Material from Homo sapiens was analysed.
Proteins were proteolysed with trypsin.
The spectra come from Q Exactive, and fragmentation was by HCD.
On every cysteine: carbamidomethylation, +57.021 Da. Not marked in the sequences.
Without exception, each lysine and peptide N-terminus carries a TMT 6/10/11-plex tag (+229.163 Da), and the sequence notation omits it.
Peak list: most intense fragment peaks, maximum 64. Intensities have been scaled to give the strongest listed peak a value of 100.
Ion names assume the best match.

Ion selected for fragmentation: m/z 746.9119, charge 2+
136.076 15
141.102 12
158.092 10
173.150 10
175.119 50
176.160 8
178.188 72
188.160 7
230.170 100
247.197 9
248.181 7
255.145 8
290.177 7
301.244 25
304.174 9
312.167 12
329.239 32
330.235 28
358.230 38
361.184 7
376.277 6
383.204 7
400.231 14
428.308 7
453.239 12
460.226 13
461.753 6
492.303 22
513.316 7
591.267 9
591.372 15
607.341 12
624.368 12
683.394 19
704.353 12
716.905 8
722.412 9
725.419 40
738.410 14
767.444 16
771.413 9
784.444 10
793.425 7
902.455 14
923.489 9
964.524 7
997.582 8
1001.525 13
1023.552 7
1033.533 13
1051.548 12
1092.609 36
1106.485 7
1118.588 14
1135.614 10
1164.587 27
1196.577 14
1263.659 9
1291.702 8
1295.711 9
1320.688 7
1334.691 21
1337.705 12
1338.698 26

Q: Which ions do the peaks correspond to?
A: 230.170: whole tag | 175.119: y1 | 329.239: b1 | 1164.587: y11 | 301.244: a1 | 492.303: b2 | 591.372: b3 | 136.076: imm(Y) | 902.455: y9 | 1033.533: b8-H2O | 1001.525: y10 | 312.167: y3-NH3 | 1051.548: b8 | 158.092: y1-NH3 | 771.413: y8 | 722.412: b4 | 923.489: b7 | 255.145: y2-NH3 | 1023.552: a8

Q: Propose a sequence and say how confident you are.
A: VYVMGGSQLGPR
Posterior probability: 99%